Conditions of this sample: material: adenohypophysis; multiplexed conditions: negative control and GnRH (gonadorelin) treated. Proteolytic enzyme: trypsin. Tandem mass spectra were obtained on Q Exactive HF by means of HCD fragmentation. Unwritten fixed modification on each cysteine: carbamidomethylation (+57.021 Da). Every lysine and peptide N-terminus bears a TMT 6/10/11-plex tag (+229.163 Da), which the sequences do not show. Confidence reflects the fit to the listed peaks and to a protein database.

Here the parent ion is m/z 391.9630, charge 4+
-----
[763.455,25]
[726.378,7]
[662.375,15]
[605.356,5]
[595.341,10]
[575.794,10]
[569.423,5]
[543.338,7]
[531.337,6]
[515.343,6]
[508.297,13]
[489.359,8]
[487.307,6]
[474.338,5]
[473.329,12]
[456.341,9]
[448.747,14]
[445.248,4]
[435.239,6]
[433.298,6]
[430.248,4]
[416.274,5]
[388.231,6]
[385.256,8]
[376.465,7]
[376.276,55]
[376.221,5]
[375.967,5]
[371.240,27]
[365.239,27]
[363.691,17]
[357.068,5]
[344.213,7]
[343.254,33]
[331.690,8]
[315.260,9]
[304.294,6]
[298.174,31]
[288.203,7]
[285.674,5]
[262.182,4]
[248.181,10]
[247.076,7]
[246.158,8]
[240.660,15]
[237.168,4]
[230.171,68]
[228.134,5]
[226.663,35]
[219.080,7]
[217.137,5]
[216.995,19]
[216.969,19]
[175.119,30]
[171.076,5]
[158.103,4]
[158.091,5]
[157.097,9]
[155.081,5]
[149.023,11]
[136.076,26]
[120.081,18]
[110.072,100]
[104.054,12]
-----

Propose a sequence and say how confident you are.
LHDMLGPHM[Oxidation]LR (prob. 0.99)

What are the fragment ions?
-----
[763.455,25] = ?
[726.378,7] = b4+
[662.375,15] = y6-CH4SO+
[605.356,5] = y5-CH4SO+
[595.341,10] = b3+
[575.794,10] = ?
[569.423,5] = ?
[543.338,7] = ?
[531.337,6] = ?
[515.343,6] = ?
[508.297,13] = y4-CH4SO+
[489.359,8] = ?
[487.307,6] = ?
[474.338,5] = ?
[473.329,12] = ?
[456.341,9] = ?
[448.747,14] = b6++
[445.248,4] = ?
[435.239,6] = y3+
[433.298,6] = ?
[430.248,4] = ?
[416.274,5] = ?
[388.231,6] = ?
[385.256,8] = ?
[376.465,7] = ?
[376.276,55] = ?
[376.221,5] = ?
[375.967,5] = ?
[371.240,27] = y3-CH4SO+
[365.239,27] = ?
[363.691,17] = b4++
[357.068,5] = ?
[344.213,7] = ?
[343.254,33] = b1+
[331.690,8] = ?
[315.260,9] = a1+
[304.294,6] = ?
[298.174,31] = b3++
[288.203,7] = y2+
[285.674,5] = ?
[262.182,4] = ?
[248.181,10] = ?
[247.076,7] = ?
[246.158,8] = ?
[240.660,15] = b2++
[237.168,4] = ?
[230.171,68] = intact tag
[228.134,5] = ?
[226.663,35] = ?
[219.080,7] = ?
[217.137,5] = ?
[216.995,19] = ?
[216.969,19] = ?
[175.119,30] = y1+
[171.076,5] = ?
[158.103,4] = ?
[158.091,5] = y1-NH3+
[157.097,9] = ?
[155.081,5] = ?
[149.023,11] = ?
[136.076,26] = ?
[120.081,18] = ?
[110.072,100] = imm. H
[104.054,12] = imm. M
-----